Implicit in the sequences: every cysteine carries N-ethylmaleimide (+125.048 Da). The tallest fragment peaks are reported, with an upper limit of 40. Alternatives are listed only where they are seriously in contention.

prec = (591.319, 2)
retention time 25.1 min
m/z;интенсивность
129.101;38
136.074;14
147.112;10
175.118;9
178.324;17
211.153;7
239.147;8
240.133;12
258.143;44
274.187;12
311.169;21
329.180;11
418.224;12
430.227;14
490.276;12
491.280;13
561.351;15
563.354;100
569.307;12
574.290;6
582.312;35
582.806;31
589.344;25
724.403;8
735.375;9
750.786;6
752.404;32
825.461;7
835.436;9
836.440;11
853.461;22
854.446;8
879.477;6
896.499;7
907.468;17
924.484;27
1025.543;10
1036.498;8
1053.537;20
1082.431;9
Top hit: RVAYVYTAQ(-nh3)K
How sure: 90%
Share of listed intensity explained: 62%; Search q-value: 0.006
Assigned peaks:
129.101	y1-18
136.074	imm Y
147.112	y1
239.147	b2-17
240.133	y2-18
258.143	y2
311.169	y3-18
329.180	y3
418.224	b7-18(2+)
430.227	y4
490.276	b4
561.351	a5
582.312	parent-18(2+)
582.806	parent-17(2+)
589.344	b5
735.375	b6-17
752.404	b6
825.461	a7
835.436	b7-18
853.461	b7
896.499	a8
907.468	b8-17
924.484	b8

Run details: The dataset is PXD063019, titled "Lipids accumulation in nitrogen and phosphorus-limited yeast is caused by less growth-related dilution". Species listed for the study: Yarrowia lipolytica and Rhodotorula toruloides. Recorded for this sample: strain: IFO0880; material: cells; method: label-free data-dependent acquisition, Orbitrap Fusion Lumos. Proteolysis: trypsin. The technique used to fragment the peptides was HCD.